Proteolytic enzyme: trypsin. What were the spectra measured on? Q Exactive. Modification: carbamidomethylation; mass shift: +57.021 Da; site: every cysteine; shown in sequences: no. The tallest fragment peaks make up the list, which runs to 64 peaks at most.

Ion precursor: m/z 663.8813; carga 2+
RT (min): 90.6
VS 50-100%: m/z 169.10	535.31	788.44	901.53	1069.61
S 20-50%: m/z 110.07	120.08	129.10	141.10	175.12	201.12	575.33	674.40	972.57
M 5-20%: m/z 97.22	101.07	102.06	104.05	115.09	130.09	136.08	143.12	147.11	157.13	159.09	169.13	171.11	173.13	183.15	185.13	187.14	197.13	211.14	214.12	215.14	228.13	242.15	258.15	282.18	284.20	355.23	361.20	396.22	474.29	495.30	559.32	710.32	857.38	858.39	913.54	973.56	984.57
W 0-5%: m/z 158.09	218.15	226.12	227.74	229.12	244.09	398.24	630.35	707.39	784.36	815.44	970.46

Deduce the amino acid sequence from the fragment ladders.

Precursor: m/z 663.8813; charge: 2+; neutral mass: 1325.748 Da.

The y ladder begins at 19.018 (water plus a proton) and is read from the C-terminus:
y1 175.12: +156.10 = R
y2 361.20: +186.08 = W
y3 474.29: +113.09 = L/I
y4 575.33: +101.04 = T
y5 674.40: +99.07 = V
y6 788.44: +114.04 = N
y7 901.53: +113.09 = L/I
y8 972.57: +71.04 = A
y9 1069.61: +97.04 = P
MH+ - last y ion: 257.15 = a gap consistent with E + K, or R + T

Combined: {257.15}PALNVTLWR. These steps give only the mass of each gap. Each L may be isoleucine.

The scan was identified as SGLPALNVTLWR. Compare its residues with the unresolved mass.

SGL accounts for the 257.15 gap (calc. 257.138).
The whole peptide comes to 1325.746 Da, against 1325.748 measured.

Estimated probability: 0.99
What each peak is:
m/z 175.12: y1
m/z 361.20: y2
m/z 474.29: y3
m/z 575.33: y4
m/z 674.40: y5
m/z 788.44: y6
m/z 901.53: y7
m/z 972.57: y8
m/z 1069.61: y9
m/z 535.31: y9^2
m/z 258.15: b3
m/z 158.09: y1-NH3
m/z 141.10: internal PA-CO
m/z 143.12: internal GL-CO
m/z 157.13: internal AL-CO
m/z 169.10: internal PA
m/z 171.11: internal GL
m/z 173.13: internal VT-CO
m/z 183.15: internal LP-CO
m/z 185.13: internal AL
m/z 187.14: internal TL-CO
m/z 197.13: internal TL-H2O
m/z 201.12: internal VT
m/z 211.14: internal LP
m/z 214.12: internal NV
m/z 215.14: internal TL
m/z 228.13: internal LN
m/z 282.18: internal LPA
m/z 396.22: internal PALN
m/z 495.30: internal PALNV
m/z 159.09: imm. W